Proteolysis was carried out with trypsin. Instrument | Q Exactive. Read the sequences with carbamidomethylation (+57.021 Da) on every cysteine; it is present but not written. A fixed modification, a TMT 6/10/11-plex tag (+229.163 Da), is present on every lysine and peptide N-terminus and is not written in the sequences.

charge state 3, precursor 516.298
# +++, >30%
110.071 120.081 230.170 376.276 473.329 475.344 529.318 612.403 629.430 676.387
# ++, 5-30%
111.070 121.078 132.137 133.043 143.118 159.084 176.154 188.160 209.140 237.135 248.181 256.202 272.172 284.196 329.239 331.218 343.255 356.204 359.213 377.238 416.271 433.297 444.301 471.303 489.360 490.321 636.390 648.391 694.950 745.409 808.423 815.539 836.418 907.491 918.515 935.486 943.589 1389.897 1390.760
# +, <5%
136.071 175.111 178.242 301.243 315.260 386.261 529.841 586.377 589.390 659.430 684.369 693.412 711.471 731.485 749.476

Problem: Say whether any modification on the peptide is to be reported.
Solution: No, none.

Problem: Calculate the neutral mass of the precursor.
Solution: Result 1545.872 Da; calc: (m/z − 1.00728) × 3.

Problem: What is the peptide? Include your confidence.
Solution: ELGFCVHVK - 0.99

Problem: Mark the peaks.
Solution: immonium H (110.071), immonium F (120.081), immonium C(cam) (133.043), int. VH-CO (209.140), whole tag (230.170), int. VH (237.135), a1 (331.218), b1 (359.213), y1 (376.276), a2 (444.301), y2 (475.344), b3 (529.318), y3 (612.403), a4 (648.391), b4 (676.387), y4 (711.471), a5 (808.423), b5 (836.418), a6 (907.491), b6 (935.486)

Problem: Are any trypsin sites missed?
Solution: None.

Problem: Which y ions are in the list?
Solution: y1, y2, y3 and y4.

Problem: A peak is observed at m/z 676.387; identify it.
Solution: m/z 676.387 = b4; the first 4 residues (ELGF), charge 1+.

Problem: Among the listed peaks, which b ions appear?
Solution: b1, b3, b4, b5 and b6.